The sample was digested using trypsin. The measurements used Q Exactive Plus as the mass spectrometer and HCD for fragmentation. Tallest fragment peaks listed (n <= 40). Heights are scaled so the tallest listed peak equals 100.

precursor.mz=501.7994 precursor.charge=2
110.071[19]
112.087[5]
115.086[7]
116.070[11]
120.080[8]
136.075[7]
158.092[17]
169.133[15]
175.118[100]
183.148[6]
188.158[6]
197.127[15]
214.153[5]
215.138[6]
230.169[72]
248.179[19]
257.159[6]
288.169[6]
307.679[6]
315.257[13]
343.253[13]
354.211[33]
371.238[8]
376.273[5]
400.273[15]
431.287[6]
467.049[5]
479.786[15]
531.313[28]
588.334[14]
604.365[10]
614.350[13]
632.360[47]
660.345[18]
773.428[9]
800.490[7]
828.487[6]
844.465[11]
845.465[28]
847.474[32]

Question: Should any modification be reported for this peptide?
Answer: Yes. To be listed: a TMT 6/10/11-plex tag on the N-terminus.

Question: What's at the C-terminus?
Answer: Arginine, i.e. R.

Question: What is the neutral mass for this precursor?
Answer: 1001.584 Da, obtained as 2 × (m/z − 1.00728).

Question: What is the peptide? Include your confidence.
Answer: [TMT6plex]-LGMTPVR, probability 98%

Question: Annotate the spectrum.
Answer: immonium R-NH3 (112.087) | y1-NH3 (158.092) | int(PV-CO) (169.133) | y1 (175.118) | int(PV) (197.127) | intact tag (230.169) | y2-NH3 (257.159) | a1 (315.257) | b1 (343.253) | y3-NH3 (354.211) | y3 (371.238) | b2 (400.273) | b3 (531.313) | a4 (604.365) | b4-H2O (614.350) | b4 (632.360) | y6 (660.345) | a6 (800.490) | b6 (828.487)

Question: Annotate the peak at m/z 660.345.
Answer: Ion: y6. m/z: 660.345. Corresponds to the last 6 residues (GMTPVR), charge 1+.

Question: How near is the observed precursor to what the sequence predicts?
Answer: Compared with the calculated m/z (501.8020), the error amounts to -5.2 ppm.

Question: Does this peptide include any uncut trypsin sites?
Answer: No missed sites.

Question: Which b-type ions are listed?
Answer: b1, b2, b3, b4 and b6.